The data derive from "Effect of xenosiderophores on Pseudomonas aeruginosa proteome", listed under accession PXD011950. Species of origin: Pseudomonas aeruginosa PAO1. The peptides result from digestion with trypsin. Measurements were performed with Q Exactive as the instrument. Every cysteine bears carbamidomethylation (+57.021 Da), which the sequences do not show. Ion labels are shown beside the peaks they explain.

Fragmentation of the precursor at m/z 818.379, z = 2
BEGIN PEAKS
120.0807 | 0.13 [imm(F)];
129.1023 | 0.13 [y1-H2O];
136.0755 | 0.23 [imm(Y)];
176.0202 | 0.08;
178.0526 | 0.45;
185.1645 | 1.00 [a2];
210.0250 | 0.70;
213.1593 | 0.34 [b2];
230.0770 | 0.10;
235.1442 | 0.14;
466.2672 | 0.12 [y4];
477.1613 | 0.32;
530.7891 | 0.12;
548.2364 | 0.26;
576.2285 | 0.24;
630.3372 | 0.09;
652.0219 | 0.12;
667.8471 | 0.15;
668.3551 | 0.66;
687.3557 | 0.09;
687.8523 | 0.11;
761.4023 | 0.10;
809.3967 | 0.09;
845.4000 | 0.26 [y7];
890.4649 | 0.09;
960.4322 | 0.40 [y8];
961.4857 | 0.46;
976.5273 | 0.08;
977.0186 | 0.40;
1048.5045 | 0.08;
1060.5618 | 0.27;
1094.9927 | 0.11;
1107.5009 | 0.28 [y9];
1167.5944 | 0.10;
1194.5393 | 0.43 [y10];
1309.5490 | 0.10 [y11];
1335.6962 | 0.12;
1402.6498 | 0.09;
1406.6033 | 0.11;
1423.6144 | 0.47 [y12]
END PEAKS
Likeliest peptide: VINDSFDSEYFATK (0.99)
Bond coverage: 7 of 13 | Stretches of unproven order: V1-I2, S8-Y10, F11-K14